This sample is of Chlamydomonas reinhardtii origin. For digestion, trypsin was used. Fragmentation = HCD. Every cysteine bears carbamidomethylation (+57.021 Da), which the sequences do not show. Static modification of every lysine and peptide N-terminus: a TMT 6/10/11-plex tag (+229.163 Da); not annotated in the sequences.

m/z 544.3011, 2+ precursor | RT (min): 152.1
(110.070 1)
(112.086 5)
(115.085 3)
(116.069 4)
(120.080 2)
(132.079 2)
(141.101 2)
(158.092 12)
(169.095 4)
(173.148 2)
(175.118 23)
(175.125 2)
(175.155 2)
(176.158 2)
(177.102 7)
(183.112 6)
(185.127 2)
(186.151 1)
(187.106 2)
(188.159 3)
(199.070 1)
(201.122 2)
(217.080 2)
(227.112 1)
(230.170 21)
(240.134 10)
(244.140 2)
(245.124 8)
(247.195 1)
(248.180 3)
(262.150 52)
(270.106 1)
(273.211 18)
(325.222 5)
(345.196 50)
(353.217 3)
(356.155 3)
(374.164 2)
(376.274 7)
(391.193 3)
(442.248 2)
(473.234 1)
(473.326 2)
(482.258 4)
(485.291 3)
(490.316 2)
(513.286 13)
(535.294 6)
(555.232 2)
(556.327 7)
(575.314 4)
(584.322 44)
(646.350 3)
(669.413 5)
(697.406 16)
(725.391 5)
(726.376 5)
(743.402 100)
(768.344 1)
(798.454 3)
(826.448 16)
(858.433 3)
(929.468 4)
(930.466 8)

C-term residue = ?
Residue: arginine (R).

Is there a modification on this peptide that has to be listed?
None to report.

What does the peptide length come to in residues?
Length: 8 residues.

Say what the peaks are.
y1 +R 175.118; y2 +S 262.150; y3 +E 391.193; y5 +AI 575.314; y6 +A 646.350; y7 +P 743.402; b1 +D 345.196; b2 +P 442.248; b3 +A 513.286; b4 +A 584.322; b5 +I 697.406; b6 +E 826.448; y1-NH3 158.092; y2-H2O 244.140; y2-NH3 245.124; y3-NH3 374.164; y7-H2O 725.391; y7-NH3 726.376; a3 485.291; a4 556.327; a5 669.413; a6 798.454; p-H2O^2 535.294; PA-CO internal 141.101; PA internal 169.095; AI internal 185.127; ES-H2O internal 199.070; ES internal 217.080; PAA internal 240.134; PAAI internal 353.217; PAAIE internal 482.258; imm. R-NH3 112.086; whole tag 230.170

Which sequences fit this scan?
DPAAIESR
Confidence: 0.99

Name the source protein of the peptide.
Flagellar associated protein (CHLRE_03g145387v5, A0A2K3DV98), residues 165 to 172.

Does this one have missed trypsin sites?
It has none.

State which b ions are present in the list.
b1, b2, b3, b4, b5 and b6.